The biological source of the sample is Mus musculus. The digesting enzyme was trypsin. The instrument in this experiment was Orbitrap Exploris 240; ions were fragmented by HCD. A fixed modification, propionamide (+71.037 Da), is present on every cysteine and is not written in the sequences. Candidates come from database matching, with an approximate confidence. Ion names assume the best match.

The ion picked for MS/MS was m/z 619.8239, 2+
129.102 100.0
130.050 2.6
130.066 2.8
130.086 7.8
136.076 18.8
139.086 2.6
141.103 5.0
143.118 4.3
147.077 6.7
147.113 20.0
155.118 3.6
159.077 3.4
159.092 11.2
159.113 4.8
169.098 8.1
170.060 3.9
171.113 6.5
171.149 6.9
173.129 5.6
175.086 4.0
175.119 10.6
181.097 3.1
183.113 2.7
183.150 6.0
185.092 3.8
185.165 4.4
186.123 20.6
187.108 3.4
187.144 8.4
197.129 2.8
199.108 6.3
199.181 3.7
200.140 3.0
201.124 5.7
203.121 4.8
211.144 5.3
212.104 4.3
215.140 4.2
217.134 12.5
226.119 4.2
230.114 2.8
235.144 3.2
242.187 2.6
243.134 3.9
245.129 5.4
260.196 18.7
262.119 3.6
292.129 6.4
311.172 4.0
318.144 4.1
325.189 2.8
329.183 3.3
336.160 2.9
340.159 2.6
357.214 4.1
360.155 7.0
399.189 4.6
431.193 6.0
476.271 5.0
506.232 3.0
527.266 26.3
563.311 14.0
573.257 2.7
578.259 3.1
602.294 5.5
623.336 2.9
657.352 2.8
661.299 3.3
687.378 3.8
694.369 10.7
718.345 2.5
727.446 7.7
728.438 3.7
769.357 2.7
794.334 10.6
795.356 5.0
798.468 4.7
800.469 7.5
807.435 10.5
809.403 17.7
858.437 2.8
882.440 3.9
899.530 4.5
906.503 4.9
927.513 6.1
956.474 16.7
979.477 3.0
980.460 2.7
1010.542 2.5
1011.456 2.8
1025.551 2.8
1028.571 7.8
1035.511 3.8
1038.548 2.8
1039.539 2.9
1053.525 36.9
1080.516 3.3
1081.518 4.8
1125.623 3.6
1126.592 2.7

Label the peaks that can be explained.
129.10 y1-H2O, 130.09 y1-NH3, 147.11 y1, 169.10 b2-NH3, 186.12 b2, 242.19 y2-H2O, 260.20 y2, 357.21 y3-H2O, 360.16 PFD internal, 431.19 PFDA internal, 476.27 y4, 527.27 y9^2+, 578.26 PFDAF internal, 623.34 y5, 809.40 y7, 956.47 y8, 1035.51 y9-H2O, 1053.53 y9

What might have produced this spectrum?
GKPFDAFTDLK
Certainty: high, 99%

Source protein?
Vitronectin (Vtn, P29788), residues 157 to 167.